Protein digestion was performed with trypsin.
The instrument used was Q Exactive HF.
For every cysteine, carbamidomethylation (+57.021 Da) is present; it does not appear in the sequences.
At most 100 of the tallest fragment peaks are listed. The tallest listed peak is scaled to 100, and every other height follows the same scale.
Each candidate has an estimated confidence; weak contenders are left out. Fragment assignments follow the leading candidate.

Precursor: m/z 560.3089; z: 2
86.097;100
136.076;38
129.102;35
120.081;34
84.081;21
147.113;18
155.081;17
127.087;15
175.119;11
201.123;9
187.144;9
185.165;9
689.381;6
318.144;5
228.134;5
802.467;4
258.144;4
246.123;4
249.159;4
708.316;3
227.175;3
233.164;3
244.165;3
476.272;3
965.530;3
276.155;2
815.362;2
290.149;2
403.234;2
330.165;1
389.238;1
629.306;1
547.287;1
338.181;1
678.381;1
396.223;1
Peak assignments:
84.081: Imm-K-NH3
86.097: Imm-L/I
127.087: a2
129.102: y1-H2O
136.076: Imm-Y
147.113: y1
155.081: b2
201.123: SL internal
228.134: IN internal
258.144: y2-H2O
276.155: y2
290.149: a3
318.144: b3
330.165: SLE internal
389.238: y3
476.272: y4
689.381: y6
802.467: y7
965.530: y8
Likeliest peptide: GPYINVSLEK
Posterior probability: 99%
Runners-up: none in contention
Theoretical neutral mass: 1118.5972 Da
Intensity explained: 76%
Cleavages seen: 7 of 9
Neutral mass: 1118.603 Da
Residues whose order the peaks leave open: G1-P2, N5-V6